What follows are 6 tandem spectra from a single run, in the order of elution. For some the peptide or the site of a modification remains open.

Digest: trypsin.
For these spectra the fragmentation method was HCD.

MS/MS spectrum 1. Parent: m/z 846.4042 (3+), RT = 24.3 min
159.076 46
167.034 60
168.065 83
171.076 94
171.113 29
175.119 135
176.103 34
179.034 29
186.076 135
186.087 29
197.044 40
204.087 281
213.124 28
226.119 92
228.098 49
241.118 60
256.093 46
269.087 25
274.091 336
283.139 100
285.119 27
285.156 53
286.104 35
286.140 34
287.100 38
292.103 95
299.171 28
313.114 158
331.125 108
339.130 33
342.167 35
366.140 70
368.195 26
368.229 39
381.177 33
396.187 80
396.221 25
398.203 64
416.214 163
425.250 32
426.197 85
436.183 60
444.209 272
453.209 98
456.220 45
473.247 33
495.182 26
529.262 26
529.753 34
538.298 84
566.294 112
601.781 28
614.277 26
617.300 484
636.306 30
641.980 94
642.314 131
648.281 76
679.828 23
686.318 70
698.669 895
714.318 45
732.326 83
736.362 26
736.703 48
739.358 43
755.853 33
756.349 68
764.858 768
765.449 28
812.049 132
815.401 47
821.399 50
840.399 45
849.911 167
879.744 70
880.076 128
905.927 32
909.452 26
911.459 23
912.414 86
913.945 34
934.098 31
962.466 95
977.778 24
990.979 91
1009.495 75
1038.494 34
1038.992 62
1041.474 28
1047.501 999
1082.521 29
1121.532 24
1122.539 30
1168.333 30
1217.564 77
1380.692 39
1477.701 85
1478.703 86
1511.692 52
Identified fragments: 175.119 = y1+, 473.247 = y4+, 617.300 = y6+, 732.326 = y7+, 529.753 = y10++, 601.781 = y12++, 679.828 = y14++, 764.858 = y16++, 821.399 = y17++, 849.911 = y18++, 913.945 = y19++, 962.466 = y20++, 990.979 = y21++, 1047.501 = y22++, 331.125 = b4+, 444.209 = b5+, 614.277 = b7+, 1009.495 = b11+, 1122.539 = b12+, 456.220 = y4-NH3+, 714.318 = y7-H2O+, 1041.474 = y10-NH3+, 1511.692 = y16-NH3+, 755.853 = y16-H2O++, 756.349 = y16-NH3++, 1038.494 = y22-H2O++, 1038.992 = y22-NH3++, 256.093 = b3-H2O+, 313.114 = b4-H2O+, 426.197 = b5-H2O+, 416.214 = a5+, 840.399 = parent-H2O+++, 159.076 = TG internal, 171.076 = P[+15.9949]G internal, 171.113 = GL internal, 186.087 = QG internal, 226.119 = PQ internal, 228.098 = P[+15.9949]GG internal, 283.139 = GPQ internal, 299.171 = QGI internal, 396.187 = P[+15.9949]GPQ internal, 396.221 = PQGI internal, 453.209 = P[+15.9949]GPQG internal, 566.294 = P[+15.9949]GPQGI internal
Ranked matches:
1. GDTGLP[+15.9949]GPQGIP[+15.9949]GGVGSP[+15.9949]GRDGSP[+15.9949]GQR | leaning, 75%

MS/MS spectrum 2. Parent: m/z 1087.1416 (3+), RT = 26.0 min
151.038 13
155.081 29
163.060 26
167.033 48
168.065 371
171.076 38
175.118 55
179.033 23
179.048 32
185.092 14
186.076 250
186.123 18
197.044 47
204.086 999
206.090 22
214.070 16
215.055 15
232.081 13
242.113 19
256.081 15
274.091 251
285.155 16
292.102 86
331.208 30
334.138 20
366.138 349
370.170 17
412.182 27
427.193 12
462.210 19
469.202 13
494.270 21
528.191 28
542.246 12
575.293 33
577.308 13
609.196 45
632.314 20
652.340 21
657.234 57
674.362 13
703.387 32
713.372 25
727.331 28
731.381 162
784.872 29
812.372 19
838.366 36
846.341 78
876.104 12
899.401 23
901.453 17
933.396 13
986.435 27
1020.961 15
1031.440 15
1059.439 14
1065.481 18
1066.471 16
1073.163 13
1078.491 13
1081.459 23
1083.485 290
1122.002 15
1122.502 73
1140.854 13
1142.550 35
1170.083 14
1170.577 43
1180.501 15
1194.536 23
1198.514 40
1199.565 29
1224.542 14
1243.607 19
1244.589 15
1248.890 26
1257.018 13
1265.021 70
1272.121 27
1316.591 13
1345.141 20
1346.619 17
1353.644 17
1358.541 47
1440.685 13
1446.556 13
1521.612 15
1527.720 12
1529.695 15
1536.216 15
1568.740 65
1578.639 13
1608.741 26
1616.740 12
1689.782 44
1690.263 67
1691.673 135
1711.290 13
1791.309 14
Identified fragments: 175.118 = y1+, 331.208 = y3+, 494.270 = y4+, 652.340 = y6+, 812.372 = y7+, 899.401 = y8+, 986.435 = y9+, 1083.485 = y10+, 542.246 = y10++, 1198.514 = y11+, 1358.541 = y12+, 1521.612 = y13+, 1578.639 = y14+, 1691.673 = y15+, 846.341 = y15++, 1059.439 = y20++, 1265.021 = y24++, 155.081 = b2+, 462.210 = b5+, 575.293 = b6+, 632.314 = b7+, 731.381 = b8+, 901.453 = b10+, 1142.550 = b12+, 1440.685 = b16+, 1568.740 = b17+, 784.872 = b17++, 1065.481 = y10-H2O+, 1180.501 = y11-H2O+, 713.372 = b8-H2O+, 703.387 = a8+, 1081.459 = parent-NH3+++, 242.113 = GPS internal, 334.138 = P[+15.9949]GY internal, 370.170 = QGPS internal, 412.182 = P[+15.9949]GP[+15.9949]Q internal, 469.202 = P[+15.9949]GP[+15.9949]QG internal, 577.308 = P[+15.9949]GHLGV internal, 609.196 = P[+15.9949]GYC[+57.0215]D internal
Ranked matches:
1. GPP[+15.9949]GHLGVP[+15.9949]GP[+15.9949]QGPSGQP[+15.9949]GYC[+57.0215]DPSSC[+57.0215]SAYGVR | leaning, 70%

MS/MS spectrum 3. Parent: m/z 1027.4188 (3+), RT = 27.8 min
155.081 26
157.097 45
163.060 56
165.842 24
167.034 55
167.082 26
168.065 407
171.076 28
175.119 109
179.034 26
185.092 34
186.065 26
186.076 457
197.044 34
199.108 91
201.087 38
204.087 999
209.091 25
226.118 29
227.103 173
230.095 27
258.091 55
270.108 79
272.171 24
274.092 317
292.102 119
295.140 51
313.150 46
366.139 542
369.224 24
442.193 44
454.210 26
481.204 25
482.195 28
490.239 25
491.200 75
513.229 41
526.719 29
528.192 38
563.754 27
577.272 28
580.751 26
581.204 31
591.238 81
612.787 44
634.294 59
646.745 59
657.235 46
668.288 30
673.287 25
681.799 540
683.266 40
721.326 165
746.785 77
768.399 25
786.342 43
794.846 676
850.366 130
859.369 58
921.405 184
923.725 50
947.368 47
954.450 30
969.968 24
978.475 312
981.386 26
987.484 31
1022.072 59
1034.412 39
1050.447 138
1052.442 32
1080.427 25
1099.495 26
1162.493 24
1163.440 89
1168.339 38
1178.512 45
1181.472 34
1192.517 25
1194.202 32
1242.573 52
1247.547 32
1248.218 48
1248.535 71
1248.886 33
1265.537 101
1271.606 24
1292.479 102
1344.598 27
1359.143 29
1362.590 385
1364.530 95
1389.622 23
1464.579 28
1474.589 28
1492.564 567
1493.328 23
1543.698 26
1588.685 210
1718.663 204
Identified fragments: 175.119 = y1+, 490.239 = y3+, 577.272 = y4+, 634.294 = y5+, 721.326 = y6+, 850.366 = y7+, 921.405 = y8+, 1050.447 = y9+, 1178.512 = y10+, 1265.537 = y11+, 1362.590 = y12+, 681.799 = y12++, 1588.685 = y14+, 794.846 = y14++, 859.369 = y15++, 258.091 = b2+, 947.368 = b9+, 1163.440 = b11+, 1292.479 = b12+, 646.745 = b12++, 1492.564 = b14+, 746.785 = b14++, 1718.663 = b16+, 1080.427 = b20++, 580.751 = y10-H2O++, 673.287 = y12-NH3++, 230.095 = a2+, 155.081 = PG internal, 157.097 = PS-CO internal, 167.082 = PS-H2O internal, 185.092 = PS internal, 199.108 = EP-CO internal, 201.087 = EA internal, 209.091 = EP-H2O internal, 226.118 = APG internal, 227.103 = EP internal, 270.108 = PGD internal, 295.140 = PSQ-H2O internal, 313.150 = PSQ internal, 442.193 = EPSQ internal, 513.229 = PSQEA internal, 668.288 = PEPSQE internal
Ranked matches:
1. C[+57.0215]PAPGDTQ[-17.0265]HSEEAEPEPSQEAESGSWER | tentative, 60%

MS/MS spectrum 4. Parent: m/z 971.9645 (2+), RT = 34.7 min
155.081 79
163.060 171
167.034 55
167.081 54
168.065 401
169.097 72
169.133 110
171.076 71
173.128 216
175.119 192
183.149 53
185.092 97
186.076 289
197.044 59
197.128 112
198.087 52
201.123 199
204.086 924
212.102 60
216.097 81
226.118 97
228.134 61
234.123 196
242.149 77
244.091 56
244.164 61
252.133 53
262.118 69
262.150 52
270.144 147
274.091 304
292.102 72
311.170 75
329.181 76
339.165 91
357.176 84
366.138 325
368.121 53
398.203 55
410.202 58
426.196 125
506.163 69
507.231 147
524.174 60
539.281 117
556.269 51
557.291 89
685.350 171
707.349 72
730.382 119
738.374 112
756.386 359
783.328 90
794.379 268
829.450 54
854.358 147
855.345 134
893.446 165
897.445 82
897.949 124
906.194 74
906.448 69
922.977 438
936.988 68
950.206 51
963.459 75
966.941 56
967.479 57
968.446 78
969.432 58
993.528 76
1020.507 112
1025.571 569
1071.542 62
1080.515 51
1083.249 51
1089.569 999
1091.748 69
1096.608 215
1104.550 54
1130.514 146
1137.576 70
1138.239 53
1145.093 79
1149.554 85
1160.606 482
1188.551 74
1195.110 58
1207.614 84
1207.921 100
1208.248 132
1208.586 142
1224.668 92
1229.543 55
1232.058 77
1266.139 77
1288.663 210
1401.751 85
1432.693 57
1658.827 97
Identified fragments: 175.119 = y1+, 507.231 = y4+, 707.349 = y6+, 794.379 = y7+, 893.446 = y8+, 1089.569 = y10+, 1160.606 = y11+, 1288.663 = y12+, 1401.751 = y13+, 201.123 = b2+, 368.121 = b3+, 783.328 = b7+, 854.358 = b8+, 1149.554 = b11+, 730.382 = y7-CH4SO+, 829.450 = y8-CH4SO+, 1025.571 = y10-CH4SO+, 1096.608 = y11-CH4SO+, 1224.668 = y12-CH4SO+, 270.144 = b3-H3PO4+, 357.176 = b4-H3PO4+, 524.174 = b5-H2O+, 557.291 = b6-H3PO4+, 685.350 = b7-H3PO4+, 756.386 = b8-H3PO4+, 173.128 = a2+, 922.977 = parent-H3PO4++, 963.459 = parent-NH3++, 311.170 = SLQ-H2O internal, 329.181 = SLQ internal
Ranked matches:
1. SLS[+79.9663]SSLQAPVVSTVGM[+15.9949]QR | leaning, 80%
2. S[+79.9663]LSSSLQAPVVSTVGM[+15.9949]QR | doubtful, 10%
3. SLSSS[+79.9663]LQAPVVSTVGM[+15.9949]QR | doubtful, 5%
Same sequence; the site is what is uncertain.

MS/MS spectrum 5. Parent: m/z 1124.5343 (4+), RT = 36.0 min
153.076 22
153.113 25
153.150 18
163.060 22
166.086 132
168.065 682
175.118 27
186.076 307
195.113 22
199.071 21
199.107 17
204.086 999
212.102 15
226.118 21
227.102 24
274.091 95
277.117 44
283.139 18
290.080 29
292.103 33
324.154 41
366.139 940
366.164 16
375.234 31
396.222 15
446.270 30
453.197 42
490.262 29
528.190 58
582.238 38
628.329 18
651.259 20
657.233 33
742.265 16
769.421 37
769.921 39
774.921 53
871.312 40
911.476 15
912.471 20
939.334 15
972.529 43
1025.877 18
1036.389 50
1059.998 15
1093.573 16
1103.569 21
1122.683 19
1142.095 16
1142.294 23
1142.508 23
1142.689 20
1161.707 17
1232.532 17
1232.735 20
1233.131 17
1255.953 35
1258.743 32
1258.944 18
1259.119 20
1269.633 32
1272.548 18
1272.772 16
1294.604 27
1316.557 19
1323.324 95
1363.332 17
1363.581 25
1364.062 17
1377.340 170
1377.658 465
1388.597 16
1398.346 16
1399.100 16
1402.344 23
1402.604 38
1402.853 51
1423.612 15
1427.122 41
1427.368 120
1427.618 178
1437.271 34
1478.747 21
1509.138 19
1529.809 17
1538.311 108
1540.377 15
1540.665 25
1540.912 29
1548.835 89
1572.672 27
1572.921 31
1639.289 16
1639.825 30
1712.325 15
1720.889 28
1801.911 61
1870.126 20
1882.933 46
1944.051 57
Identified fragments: no assignments
Ranked matches: no confident match

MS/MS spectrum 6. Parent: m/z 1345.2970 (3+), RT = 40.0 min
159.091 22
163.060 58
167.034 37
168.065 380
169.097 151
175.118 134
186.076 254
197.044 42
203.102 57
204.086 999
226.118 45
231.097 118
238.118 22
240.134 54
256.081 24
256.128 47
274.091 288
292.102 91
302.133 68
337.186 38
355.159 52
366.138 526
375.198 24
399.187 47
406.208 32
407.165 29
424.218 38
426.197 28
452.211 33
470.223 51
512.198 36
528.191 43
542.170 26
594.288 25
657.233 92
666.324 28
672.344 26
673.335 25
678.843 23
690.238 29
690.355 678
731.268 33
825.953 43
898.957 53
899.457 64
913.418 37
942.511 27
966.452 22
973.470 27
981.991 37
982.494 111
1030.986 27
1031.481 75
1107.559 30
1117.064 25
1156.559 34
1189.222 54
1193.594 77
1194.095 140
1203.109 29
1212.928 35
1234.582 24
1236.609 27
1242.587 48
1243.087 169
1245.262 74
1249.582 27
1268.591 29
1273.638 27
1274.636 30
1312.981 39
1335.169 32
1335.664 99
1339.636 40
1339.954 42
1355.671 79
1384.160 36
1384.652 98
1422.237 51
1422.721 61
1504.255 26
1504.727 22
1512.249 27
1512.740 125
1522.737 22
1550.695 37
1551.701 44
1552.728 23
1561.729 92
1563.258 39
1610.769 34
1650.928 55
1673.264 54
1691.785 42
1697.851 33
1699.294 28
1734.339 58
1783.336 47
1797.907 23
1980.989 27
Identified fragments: 175.118 = y1+, 375.198 = y3+, 690.355 = y6+, 1355.671 = y12+, 898.957 = y16++, 1030.986 = y18++, 1242.587 = y23++, 1384.160 = y25++, 1268.591 = y36+++, 231.097 = b2+, 302.133 = b3+, 399.187 = b4+, 470.223 = b5+, 913.418 = b10+, 1550.695 = b15+, 672.344 = y6-H2O+, 673.335 = y6-NH3+, 981.991 = y18-H3PO4++, 1193.594 = y23-H3PO4++, 1335.169 = y25-H3PO4++, 1512.249 = y28-H3PO4++, 1552.728 = y28-NH3++, 452.211 = b5-H2O+, 203.102 = a2+, 238.118 = PAS-H2O internal, 240.134 = APA internal, 256.128 = PAS internal, 337.186 = APAP internal, 355.159 = PQE internal, 424.218 = PAPAS internal, 666.324 = PPWAVD internal, 159.091 = imm(W), 899.457 = y16++ isotope, 1194.095 = y23-H3PO4++ isotope, 1384.652 = y25++ isotope, 1551.701 = b15+ isotope
Ranked matches:
1. TEAPAPASSTPQEPWPGPTAPS[+79.9663]PTSRPPWAVDPAFAER | fairly confident, 85%
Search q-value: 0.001